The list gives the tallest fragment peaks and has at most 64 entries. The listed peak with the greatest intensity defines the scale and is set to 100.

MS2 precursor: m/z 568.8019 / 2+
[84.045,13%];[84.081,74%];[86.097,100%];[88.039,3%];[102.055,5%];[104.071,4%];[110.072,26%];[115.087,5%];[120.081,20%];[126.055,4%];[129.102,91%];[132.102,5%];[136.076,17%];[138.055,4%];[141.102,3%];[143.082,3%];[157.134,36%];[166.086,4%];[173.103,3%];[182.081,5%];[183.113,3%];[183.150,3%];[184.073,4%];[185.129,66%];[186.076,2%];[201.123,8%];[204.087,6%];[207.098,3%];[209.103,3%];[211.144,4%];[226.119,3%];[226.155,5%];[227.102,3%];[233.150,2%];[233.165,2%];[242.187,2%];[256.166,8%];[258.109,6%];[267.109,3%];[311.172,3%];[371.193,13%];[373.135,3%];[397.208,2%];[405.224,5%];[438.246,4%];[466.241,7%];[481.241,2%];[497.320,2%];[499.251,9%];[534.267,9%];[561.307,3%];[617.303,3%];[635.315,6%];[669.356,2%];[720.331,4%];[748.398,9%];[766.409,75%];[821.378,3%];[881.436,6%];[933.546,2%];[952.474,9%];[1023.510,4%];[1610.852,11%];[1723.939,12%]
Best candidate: LAADPGLHETL
How sure: near certain
Theoretical neutral mass: 1135.5873 Da
Mass error: +1.7 ppm
Share of listed intensity explained: 56%
Bond coverage: 8 of 10
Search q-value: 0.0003
From protein: Protein HGH1 homolog (HGH1, Q9BTY7)
Species: Homo sapiens
Observed mass: 1135.589 Da
Fragment matches:
y1 132.102
y2 233.150
y4 499.251
y6 669.356
y7 766.409
y8 881.436
y9 952.474
y10 1023.510
b2 185.129
b3 256.166
b4 371.193
y4-H2O 481.241
y7-H2O 748.398
a2 157.134
int(AA-CO) 115.087
int(AA) 143.082
int(AAD) 258.109
int(HE) 267.109
int(PGLH) 405.224
int(PGLHE) 534.267
int(PGLHET) 635.315
imm(E-H2O) 84.045
imm(L/I) 86.097
imm(D) 88.039
imm(E) 102.055
imm(H) 110.072

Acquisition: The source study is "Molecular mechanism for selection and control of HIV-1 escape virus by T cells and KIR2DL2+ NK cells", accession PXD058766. The study's record names Homo sapiens and Human immunodeficiency virus 1. Experimental condition: strain: CD4.221-C*12:02; material: B lymphoblastoid cells; treatment: HIV-1 NL4-3 PolV472A infection; genotype: virus Pol V472A mutant; time: 3 days post infection; extract: HLA class I peptides (W6/32 immunoprecipitation); fraction: even fraction pool. No protease was added before measurement. Spectra from Q Exactive HF.